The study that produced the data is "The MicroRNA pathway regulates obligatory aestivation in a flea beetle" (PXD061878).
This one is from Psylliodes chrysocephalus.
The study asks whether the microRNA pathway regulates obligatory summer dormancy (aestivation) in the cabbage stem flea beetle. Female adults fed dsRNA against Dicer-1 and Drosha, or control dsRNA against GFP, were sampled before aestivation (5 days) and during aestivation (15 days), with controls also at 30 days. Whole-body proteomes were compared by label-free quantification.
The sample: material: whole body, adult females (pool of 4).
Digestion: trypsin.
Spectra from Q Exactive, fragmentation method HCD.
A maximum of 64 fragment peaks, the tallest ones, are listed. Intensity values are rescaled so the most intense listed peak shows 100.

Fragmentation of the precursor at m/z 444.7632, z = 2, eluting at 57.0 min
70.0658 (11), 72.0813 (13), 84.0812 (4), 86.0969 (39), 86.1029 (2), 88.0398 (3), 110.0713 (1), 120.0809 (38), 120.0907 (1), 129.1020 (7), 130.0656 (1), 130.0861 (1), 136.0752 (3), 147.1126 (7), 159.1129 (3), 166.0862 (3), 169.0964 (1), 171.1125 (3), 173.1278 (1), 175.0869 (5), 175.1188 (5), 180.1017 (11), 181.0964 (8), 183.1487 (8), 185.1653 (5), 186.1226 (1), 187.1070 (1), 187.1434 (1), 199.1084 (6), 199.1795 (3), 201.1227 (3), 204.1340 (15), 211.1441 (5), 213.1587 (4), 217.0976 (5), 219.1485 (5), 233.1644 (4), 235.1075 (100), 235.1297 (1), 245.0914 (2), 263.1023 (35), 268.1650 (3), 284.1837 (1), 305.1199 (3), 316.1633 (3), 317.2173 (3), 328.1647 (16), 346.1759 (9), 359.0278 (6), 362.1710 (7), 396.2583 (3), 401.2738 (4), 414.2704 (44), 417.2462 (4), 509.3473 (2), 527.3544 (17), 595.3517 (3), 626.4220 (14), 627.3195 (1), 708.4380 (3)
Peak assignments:
147.1126: y1
204.1340: y2
317.2173: y3
414.2704: y4
527.3544: y5
626.4220: y6
263.1023: b2
362.1710: b3
129.1020: y1-H2O
130.0861: y1-NH3
186.1226: y2-H2O
187.1070: y2-NH3
396.2583: y4-H2O
245.0914: b2-H2O
88.0398: a1
235.1075: a2
171.1125: internal IG
183.1487: internal LP-CO
185.1653: internal VL-CO
211.1441: internal LP
213.1587: internal VL
268.1650: internal PIG
70.0658: imm. P
72.0813: imm. V
84.0812: imm. K-NH3
86.0969: imm. L/I
120.0809: imm. F
Candidates, best first:
1) DFVLPIGK, probability 0.99
Molecular formula: C43H69N9O11 | Calculated mass: 887.5117 Da | Mass error: +0.2 ppm | Explained intensity: 75% | Bonds covered: 6 of 7 | From protein: Pyruvate dehydrogenase E1 component subunit beta (PSYICH_LOCUS291, A0A9P0CI83) | Protein positions: 220-227 | Organism: Psylliodes chrysocephalus